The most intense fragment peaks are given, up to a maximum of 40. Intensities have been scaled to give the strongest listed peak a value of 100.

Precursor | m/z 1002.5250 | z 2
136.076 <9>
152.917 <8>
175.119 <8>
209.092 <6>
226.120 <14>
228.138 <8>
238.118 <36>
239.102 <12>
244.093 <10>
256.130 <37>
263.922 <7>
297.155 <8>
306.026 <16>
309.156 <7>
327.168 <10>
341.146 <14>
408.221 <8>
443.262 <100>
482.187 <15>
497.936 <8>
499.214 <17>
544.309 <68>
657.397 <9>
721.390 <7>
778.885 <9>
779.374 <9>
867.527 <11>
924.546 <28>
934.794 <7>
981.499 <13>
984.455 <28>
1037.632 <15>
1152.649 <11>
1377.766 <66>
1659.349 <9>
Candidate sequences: {"[+42.0106]-VNAGDQPGADLGPLITPQAK": "about even, 45%", "another sequence or form": "about even, 55%"}
Observed mass: 2003.035 Da
Peak identities:
443.262: y4+
544.309: y5+
657.397: y6+
867.527: y8+
924.546: y9+
1037.632: y10+
1152.649: y11+
1377.766: y14+
256.130: b2+
327.168: b3+
499.214: b5+
238.118: b2-H2O+
239.102: b2-NH3+
309.156: b3-H2O+
482.187: b5-NH3+
228.138: a2+
226.120: int QP
244.093: int DQ
297.155: int PQA
341.146: int DQP

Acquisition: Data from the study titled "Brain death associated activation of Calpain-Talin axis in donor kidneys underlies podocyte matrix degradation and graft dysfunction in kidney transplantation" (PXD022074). The specimen is from Homo sapiens. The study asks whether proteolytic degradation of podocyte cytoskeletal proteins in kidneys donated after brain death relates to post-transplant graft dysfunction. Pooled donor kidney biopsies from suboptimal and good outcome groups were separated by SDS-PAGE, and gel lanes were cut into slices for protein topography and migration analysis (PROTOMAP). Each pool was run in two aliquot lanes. Sample details: run type: fraction series; material: kidney cortex biopsy, pooled; fraction: gel slice 13. Cleaved with trypsin. Instrument used: Q Exactive HF.